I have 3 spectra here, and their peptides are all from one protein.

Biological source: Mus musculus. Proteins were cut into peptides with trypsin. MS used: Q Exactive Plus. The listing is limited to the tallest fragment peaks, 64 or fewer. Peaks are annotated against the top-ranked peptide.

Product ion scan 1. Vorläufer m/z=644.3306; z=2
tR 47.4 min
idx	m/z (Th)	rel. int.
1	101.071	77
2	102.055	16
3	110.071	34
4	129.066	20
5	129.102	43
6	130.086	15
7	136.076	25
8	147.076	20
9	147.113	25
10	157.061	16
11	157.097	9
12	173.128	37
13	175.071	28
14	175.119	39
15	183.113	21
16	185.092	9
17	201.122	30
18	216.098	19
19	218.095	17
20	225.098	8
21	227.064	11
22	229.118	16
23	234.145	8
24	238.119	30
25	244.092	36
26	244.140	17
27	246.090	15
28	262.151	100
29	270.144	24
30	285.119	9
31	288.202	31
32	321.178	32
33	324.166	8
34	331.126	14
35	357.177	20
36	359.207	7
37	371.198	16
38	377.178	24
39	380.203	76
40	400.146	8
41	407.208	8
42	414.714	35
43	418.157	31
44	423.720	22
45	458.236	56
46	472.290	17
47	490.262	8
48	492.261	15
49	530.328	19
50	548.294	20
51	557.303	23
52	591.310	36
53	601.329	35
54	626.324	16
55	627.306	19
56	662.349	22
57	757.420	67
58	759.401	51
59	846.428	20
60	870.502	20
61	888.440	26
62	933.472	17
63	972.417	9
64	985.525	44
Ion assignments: y(1) at 147.11 | y(2) at 234.15 | y(3) at 321.18 | y(4) at 458.24 | y(5) at 557.30 | y(7) at 757.42 | y(8) at 870.50 | y(9) at 985.53 | b(2) at 175.07 | b(4) at 418.16 | y(1)-H2O at 129.10 | y(1)-NH3 at 130.09 | y(10)-H2O(2+) at 548.29 | b(2)-H2O at 157.06 | b(3)-H2O at 285.12 | b(4)-H2O at 400.15 | a(2) at 147.08 | int. SVH at 324.17 | int. SQD at 331.13 | int. QDL at 357.18 | imm(Q) at 101.07 | imm(H) at 110.07
Assignment: SSQDLLSVHSSK
Match confidence: 0.99

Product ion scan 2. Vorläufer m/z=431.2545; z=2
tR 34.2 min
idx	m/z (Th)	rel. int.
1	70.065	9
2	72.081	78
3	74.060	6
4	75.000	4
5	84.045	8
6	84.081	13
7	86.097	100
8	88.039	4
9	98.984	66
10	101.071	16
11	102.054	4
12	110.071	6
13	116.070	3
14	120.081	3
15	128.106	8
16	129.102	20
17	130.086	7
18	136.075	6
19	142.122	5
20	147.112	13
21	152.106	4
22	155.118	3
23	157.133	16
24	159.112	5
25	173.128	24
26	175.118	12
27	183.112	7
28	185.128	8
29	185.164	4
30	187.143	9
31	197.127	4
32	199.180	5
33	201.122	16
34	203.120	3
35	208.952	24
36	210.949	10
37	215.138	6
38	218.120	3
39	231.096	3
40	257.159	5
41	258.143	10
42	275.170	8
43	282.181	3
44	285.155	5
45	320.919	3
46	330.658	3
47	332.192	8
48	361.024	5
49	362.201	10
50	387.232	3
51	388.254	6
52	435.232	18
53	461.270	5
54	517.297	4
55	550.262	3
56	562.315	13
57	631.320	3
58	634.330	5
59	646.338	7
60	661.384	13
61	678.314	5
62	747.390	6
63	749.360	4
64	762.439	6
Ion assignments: y(1) at 147.11 | y(2) at 275.17 | y(3) at 362.20 | y(4) at 461.27 | y(5) at 562.32 | y(6) at 661.38 | b(2) at 201.12 | y(1)-H2O at 129.10 | y(1)-NH3 at 130.09 | y(2)-H2O at 257.16 | y(2)-NH3 at 258.14 | b(2)-H2O at 183.11 | b(3)-H2O at 282.18 | a(2) at 173.13 | imm(V) at 72.08 | imm(T) at 74.06 | imm(Q-NH3) at 84.05 | imm(K-NH3) at 84.08 | imm(Q) at 101.07
Assignment: VTVTVSQK
Match confidence: 0.99

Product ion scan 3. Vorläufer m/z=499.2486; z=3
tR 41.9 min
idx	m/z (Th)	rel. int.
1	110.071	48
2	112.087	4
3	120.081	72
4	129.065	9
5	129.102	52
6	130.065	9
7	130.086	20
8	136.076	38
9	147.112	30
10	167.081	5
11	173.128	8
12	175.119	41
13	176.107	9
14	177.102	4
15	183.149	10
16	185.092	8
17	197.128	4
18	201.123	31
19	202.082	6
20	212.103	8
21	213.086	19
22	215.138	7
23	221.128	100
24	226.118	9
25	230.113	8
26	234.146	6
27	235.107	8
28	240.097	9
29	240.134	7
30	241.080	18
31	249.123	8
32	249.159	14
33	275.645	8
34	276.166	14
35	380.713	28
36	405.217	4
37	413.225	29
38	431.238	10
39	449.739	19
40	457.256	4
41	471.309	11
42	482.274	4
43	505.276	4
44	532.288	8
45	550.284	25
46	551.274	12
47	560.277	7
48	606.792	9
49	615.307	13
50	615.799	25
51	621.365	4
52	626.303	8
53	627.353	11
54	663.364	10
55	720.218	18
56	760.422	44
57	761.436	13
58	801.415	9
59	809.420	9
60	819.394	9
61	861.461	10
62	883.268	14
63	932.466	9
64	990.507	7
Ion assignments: y(1) at 175.12 | y(2) at 276.17 | y(3) at 413.23 | y(4) at 550.28 | y(4)(2+) at 275.65 | y(5) at 663.36 | y(6) at 760.42 | y(6)(2+) at 380.71 | y(7) at 861.46 | y(7)(2+) at 431.24 | y(8) at 990.51 | y(9)(2+) at 560.28 | b(2) at 249.12 | y(9)-H2O(2+) at 551.27 | y(10)-H2O(2+) at 615.31 | y(10)-NH3(2+) at 615.80 | a(2) at 221.13 | imm(H) at 110.07 | imm(R-NH3) at 112.09 | imm(F) at 120.08
Assignment: TFQEETPLHHTR
Match confidence: 0.99

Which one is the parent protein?
MKIAA0218 protein (Tatdn2, Q571H2).

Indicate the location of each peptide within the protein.
VTVTVSQK (281-288), SSQDLLSVHSSK (450-461), TFQEETPLHHTR (499-510).

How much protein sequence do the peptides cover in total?
A total of 32 of 796 residues (4%).